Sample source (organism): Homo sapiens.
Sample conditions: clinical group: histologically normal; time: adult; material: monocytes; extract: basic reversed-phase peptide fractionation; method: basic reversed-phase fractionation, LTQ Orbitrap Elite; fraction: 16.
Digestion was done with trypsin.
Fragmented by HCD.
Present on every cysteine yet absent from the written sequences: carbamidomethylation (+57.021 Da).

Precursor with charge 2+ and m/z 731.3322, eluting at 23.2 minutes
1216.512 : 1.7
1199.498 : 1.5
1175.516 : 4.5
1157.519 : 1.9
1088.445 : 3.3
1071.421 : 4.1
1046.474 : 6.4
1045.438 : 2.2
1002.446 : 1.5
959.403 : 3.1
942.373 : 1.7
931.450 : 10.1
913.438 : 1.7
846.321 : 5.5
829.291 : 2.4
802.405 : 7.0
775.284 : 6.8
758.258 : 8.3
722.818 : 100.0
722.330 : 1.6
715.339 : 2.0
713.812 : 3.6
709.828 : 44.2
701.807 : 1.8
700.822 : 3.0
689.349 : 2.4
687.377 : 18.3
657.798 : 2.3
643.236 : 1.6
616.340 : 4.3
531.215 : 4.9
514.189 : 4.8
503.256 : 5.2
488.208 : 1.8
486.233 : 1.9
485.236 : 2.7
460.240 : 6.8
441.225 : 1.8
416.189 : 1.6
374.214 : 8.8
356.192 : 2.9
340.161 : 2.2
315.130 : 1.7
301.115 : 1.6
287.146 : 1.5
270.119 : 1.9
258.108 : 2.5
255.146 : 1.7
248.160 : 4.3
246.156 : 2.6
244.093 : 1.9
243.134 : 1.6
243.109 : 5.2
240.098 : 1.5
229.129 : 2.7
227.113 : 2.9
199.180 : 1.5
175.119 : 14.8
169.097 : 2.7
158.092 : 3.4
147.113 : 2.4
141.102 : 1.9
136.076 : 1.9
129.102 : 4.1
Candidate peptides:
#1 [+43.0058]-SREDEDALEQAR: very strong, 99%
Formula: C56H92N20O26 | Monoisotopic mass: 1460.6492 Da | Matched intensity: 69% | Bond coverage: 10 of 11 | From protein: Bromodomain-containing protein 4 (BRD4, O60885) | Protein positions: 1262-1273 | Taxon: Homo sapiens | Precursor neutral mass: 1460.650 Da
Peak assignments: {"175.119": "y(1)", "246.156": "y(2)", "374.214": "y(3)", "503.256": "y(4)", "616.340": "y(5)", "687.377": "y(6)", "802.405": "y(7)", "931.450": "y(8)", "1046.474": "y(9)", "1175.516": "y(10)", "287.146": "b(2)", "416.189": "b(3)", "531.215": "b(4)", "775.284": "b(6)", "846.321": "b(7)", "959.403": "b(8)", "1088.445": "b(9)", "1216.512": "b(10)", "158.092": "y(1)-17", "229.129": "y(2)-17", "486.233": "y(4)-17", "913.438": "y(8)-18", "657.798": "y(11)-17(2+)", "270.119": "b(2)-17", "514.189": "b(4)-17", "643.236": "b(5)-17", "758.258": "b(6)-17", "829.291": "b(7)-17", "942.373": "b(8)-17", "1071.421": "b(9)-17", "722.330": "parent-18(2+)", "722.818": "parent-17(2+)", "240.098": "internal-EQ-18", "243.134": "internal-LE", "258.108": "internal-EQ"}